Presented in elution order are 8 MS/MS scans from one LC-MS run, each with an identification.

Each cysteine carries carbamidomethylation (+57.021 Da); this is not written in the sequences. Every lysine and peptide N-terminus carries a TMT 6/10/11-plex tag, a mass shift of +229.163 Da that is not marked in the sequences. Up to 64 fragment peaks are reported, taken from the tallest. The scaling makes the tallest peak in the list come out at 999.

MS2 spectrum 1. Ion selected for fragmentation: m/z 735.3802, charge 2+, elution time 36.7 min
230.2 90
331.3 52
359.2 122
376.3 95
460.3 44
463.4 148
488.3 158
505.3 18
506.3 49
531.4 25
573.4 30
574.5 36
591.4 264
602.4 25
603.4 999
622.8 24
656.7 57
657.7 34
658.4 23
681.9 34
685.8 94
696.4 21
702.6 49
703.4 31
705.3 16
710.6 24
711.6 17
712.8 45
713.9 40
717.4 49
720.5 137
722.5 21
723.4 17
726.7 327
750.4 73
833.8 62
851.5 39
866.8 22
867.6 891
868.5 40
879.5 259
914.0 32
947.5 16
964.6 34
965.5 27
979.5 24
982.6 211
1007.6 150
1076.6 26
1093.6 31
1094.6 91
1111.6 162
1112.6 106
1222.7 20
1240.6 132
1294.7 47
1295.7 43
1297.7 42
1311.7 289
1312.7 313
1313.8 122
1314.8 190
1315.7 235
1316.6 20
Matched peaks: 376.3 [y1 +K], 463.4 [y2 +S], 591.4 [y3 +Q], 720.5 [y4 +E], 867.6 [y5 +F], 982.6 [y6 +D], 1111.6 [y7 +E], 359.2 [b1 +E], 488.3 [b2 +E], 603.4 [b3 +D], 750.4 [b4 +F], 879.5 [b5 +E], 1007.6 [b6 +Q], 1094.6 [b7 +S], 573.4 [y3-H2O], 574.5 [y3-NH3], 702.6 [y4-H2O], 964.6 [y6-H2O], 1093.6 [y7-H2O], 1076.6 [b7-H2O], 331.3 [a1], 460.3 [a2], 722.5 [a4], 851.5 [a5], 979.5 [a6], 726.7 [parent-H2O++], 868.5 [y5 isotope], 1112.6 [y7 isotope]
Plausible peptides:
- EEDFEQSK: secure, 99%
Modified residues: only the fixed ones
Formula: C58[13C]8H102N12[15N]2O23
Theoretical neutral mass: 1468.7451 Da
Error: +0.5 ppm
Organism: Homo sapiens
Measured neutral mass: 1468.746 Da

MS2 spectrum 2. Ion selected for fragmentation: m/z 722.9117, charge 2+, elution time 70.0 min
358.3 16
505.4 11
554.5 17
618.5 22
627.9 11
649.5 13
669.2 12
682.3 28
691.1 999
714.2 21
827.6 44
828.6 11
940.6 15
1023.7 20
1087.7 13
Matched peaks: 827.6 [y7], 358.3 [b1 +Q], 618.5 [b3 +M(ox)L], 714.2 [parent-H2O++]
Plausible peptides:
- QM(ox)LPLNTNIR: probable, 90%
Modified residues: oxidation on M2
Formula: C59[13C]4H110N17[15N]O18S
Theoretical neutral mass: 1443.8071 Da
Error: +1.2 ppm
Organism: Homo sapiens
Measured neutral mass: 1443.809 Da

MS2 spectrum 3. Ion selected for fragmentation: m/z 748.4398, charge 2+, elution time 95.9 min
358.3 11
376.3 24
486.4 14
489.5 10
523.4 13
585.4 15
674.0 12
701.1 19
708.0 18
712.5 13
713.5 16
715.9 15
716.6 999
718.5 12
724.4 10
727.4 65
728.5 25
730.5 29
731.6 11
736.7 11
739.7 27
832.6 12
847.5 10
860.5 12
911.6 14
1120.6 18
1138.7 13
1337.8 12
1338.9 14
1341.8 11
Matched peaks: 376.3 [y1 +K], 860.5 [b5], 739.7 [parent-H2O++]
Plausible peptides:
- QQVQFM(ox)LK: probable, 90%
Modified residues: oxidation on M6
Formula: C62[13C]8H116N14[15N]2O17S
Theoretical neutral mass: 1494.8634 Da
Error: +1.1 ppm
Organism: Homo sapiens
Measured neutral mass: 1494.865 Da

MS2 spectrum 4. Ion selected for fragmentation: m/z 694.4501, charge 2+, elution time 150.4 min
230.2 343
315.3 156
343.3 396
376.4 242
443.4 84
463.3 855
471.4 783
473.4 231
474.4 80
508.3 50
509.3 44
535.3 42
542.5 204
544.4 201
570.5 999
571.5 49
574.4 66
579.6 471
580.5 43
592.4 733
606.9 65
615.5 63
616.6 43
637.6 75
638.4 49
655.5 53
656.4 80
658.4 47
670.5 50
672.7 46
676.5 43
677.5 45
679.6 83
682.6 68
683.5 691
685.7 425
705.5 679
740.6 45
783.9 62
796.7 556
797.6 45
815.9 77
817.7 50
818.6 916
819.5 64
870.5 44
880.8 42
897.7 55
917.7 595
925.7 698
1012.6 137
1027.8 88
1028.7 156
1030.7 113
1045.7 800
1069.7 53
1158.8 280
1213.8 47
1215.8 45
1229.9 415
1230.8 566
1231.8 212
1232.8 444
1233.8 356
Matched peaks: 376.4 [y1 +K], 463.3 [y2 +S], 592.4 [y3 +E], 705.5 [y4 +I], 818.6 [y5 +L], 917.7 [y6 +V], 1045.7 [y7 +Q], 343.3 [b1 +L], 471.4 [b2 +Q], 570.5 [b3 +V], 683.5 [b4 +L], 796.7 [b5 +I], 925.7 [b6 +E], 1012.6 [b7 +S], 574.4 [y3-H2O], 1027.8 [y7-H2O], 1028.7 [y7-NH3], 315.3 [a1], 443.4 [a2], 542.5 [a3], 655.5 [a4], 897.7 [a6], 685.7 [parent-H2O++], 571.5 [b3 isotope], 797.6 [b5 isotope], 819.5 [y5 isotope]
Plausible peptides:
- LQVLIESK: secure, 99%
Modified residues: only the fixed ones
Formula: C58[13C]8H116N12[15N]2O17
Theoretical neutral mass: 1386.8852 Da
Error: +0.3 ppm
Organism: Homo sapiens
Measured neutral mass: 1386.886 Da

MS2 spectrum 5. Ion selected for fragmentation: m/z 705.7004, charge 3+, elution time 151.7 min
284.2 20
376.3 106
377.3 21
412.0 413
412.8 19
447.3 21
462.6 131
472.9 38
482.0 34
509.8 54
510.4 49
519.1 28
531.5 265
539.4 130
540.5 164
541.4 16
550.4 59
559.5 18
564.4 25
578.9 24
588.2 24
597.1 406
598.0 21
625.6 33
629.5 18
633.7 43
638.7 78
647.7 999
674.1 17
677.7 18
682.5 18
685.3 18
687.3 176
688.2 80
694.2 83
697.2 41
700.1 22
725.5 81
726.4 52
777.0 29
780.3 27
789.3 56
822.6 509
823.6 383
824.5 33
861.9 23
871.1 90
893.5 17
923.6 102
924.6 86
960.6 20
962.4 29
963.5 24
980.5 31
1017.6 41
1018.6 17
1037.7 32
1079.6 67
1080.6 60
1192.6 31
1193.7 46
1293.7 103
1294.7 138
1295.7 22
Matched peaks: 376.3 [y1 +K], 539.4 [y2 +Y], 725.5 [y3 +W], 822.6 [y4 +P], 412.0 [y4++], 923.6 [y5 +T], 462.6 [y5++], 893.5 [b6], 980.5 [b7 +S], 1079.6 [b8 +V], 540.5 [b8++], 1192.6 [b9 +L], 597.1 [b9++], 1293.7 [b10 +T], 647.7 [b10++], 962.4 [b7-H2O], 531.5 [b8-H2O++], 687.3 [b11-H2O++ or b11-NH3++], 377.3 [y1 isotope]
Plausible peptides:
- CETDGTSVLTPWYK: secure, 99%
Modified residues: only the fixed ones
Formula: C89[13C]8H149N19[15N]2O29S
Theoretical neutral mass: 2114.0760 Da
Error: +1.6 ppm
Organism: Homo sapiens
Measured neutral mass: 2114.079 Da

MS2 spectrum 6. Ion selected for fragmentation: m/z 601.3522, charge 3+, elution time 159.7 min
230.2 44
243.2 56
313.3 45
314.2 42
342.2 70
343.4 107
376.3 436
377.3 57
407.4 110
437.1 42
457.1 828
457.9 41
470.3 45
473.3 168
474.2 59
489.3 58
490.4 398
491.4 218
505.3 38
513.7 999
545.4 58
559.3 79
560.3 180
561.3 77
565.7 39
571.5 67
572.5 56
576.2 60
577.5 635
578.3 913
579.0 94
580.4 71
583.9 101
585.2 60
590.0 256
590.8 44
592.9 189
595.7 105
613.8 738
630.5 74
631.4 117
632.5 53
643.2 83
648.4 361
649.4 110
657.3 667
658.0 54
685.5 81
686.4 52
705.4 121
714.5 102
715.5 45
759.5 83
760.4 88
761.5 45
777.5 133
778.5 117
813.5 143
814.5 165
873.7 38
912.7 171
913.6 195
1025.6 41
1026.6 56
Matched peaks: 376.3 [y1 +K], 490.4 [y2 +N], 577.5 [y3 +S], 648.4 [y4 +A], 777.5 [y5 +E], 473.3 [b3 +AGD], 685.5 [b5 +VI], 343.4 [b5++], 813.5 [b6 +Q], 407.4 [b6++], 912.7 [b7 +V], 457.1 [b7++], 1025.6 [b8 +L], 513.7 [b8++], 578.3 [b9++ +E], 613.8 [b10++ +A], 657.3 [b11++ +S], 560.3 [y3-NH3], 630.5 [y4-H2O], 631.4 [y4-NH3], 759.5 [y5-H2O], 760.4 [y5-NH3], 595.7 [parent-H2O+++], 377.3 [y1 isotope], 474.2 [b3 isotope], 561.3 [y3-NH3 isotope], 632.5 [y4-NH3 isotope], 649.4 [y4 isotope], 761.5 [y5-NH3 isotope]
Plausible peptides:
- AGDVIQVLEASNK: secure, 99%
Modified residues: only the fixed ones
Formula: C73[13C]8H138N18[15N]2O25
Theoretical neutral mass: 1801.0351 Da
Error: -0.2 ppm
Organism: Homo sapiens
Measured neutral mass: 1801.035 Da

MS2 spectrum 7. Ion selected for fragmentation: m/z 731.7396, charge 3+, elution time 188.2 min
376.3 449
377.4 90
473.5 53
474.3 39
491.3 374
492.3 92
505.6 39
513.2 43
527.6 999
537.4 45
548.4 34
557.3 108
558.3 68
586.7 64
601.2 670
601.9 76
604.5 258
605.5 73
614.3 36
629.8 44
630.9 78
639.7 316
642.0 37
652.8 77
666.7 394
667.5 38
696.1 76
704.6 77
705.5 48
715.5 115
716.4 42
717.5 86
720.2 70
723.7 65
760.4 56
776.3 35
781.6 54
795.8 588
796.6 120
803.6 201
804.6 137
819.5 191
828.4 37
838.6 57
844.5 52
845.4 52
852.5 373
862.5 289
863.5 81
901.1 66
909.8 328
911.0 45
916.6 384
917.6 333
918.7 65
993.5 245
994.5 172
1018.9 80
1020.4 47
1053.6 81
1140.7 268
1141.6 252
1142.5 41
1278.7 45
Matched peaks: 376.3 [y1 +K], 491.3 [y2 +D], 604.5 [y3 +I], 862.5 [y5 +EE], 993.5 [y6 +M], 1140.7 [y7 +F], 639.7 [y8++ +H], 696.1 [y9++ +I], 557.3 [b3 +LVD], 803.6 [b5 +FV], 916.6 [b6 +I], 1053.6 [b7 +H], 527.6 [b7++], 601.2 [b8++ +F], 666.7 [b9++ +M], 795.8 [b11++ +EE], 909.8 [b13++ +ID], 715.5 [y4-H2O], 844.5 [y5-H2O], 377.4 [y1 isotope], 492.3 [y2 isotope], 605.5 [y3 isotope], 716.4 [y4-H2O isotope], 863.5 [y5 isotope], 994.5 [y6 isotope]
Plausible peptides:
- LVDFVIHFMEEIDK: secure, 99%
Modified residues: only the fixed ones
Formula: C97[13C]8H163N19[15N]2O27S
Theoretical neutral mass: 2192.1957 Da
Error: +0.6 ppm
Organism: Homo sapiens
Measured neutral mass: 2192.197 Da

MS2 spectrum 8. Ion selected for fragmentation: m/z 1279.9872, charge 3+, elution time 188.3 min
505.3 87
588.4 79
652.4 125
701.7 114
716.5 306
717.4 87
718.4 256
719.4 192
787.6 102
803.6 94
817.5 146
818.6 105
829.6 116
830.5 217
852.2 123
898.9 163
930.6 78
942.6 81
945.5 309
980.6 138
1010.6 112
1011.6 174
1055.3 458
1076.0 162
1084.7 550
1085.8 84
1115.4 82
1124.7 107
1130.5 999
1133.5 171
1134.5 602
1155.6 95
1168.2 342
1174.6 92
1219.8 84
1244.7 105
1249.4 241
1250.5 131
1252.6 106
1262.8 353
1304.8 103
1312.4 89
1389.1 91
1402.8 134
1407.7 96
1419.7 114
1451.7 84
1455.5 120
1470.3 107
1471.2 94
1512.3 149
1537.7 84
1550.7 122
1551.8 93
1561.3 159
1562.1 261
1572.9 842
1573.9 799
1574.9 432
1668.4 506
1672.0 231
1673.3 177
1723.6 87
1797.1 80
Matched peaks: 505.3 [y4], 718.4 [y6 +NV], 817.5 [y7 +V], 930.6 [y8 +L], 1134.5 [y10 +GF], 1572.9 [y14], 1672.0 [y15 +V], 1562.1 [y28++], 588.4 [b4], 716.5 [b5 +Q], 1010.6 [b17++], 1133.5 [b19++ +FV], 1124.7 [b19-H2O++], 717.4 [b5 isotope], 1573.9 [y14 isotope]
Plausible peptides:
- SSLAQPQMMVVSDVADMFVPLLDGFLVNVNESR: probable, 90%
Modified residues: only the fixed ones
Formula: C166[13C]4H274N41[15N]O52S3
Theoretical neutral mass: 3836.9354 Da
Error: +1.1 ppm
Organism: Homo sapiens
Measured neutral mass: 3836.940 Da

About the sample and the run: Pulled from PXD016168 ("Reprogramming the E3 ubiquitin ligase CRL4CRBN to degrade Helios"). The specimen is from Homo sapiens. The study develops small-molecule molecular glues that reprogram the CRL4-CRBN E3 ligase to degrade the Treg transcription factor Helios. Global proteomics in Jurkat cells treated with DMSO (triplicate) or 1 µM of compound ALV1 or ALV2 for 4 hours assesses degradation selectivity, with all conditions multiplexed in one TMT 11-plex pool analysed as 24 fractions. Sample conditions: run type: fraction series; strain: Jurkat; material: cells; health: T-cell acute lymphoblastic leukemia cell line; time: 4 hours; tmt channels: vehicle (DMSO) x3, ALV1 1 µM, ALV2 1 µM; fraction: 13. The protease here was trypsin. Setup: Orbitrap Fusion Lumos, CID. Low-resolution MS/MS; allow 0.5 m/z on fragment masses.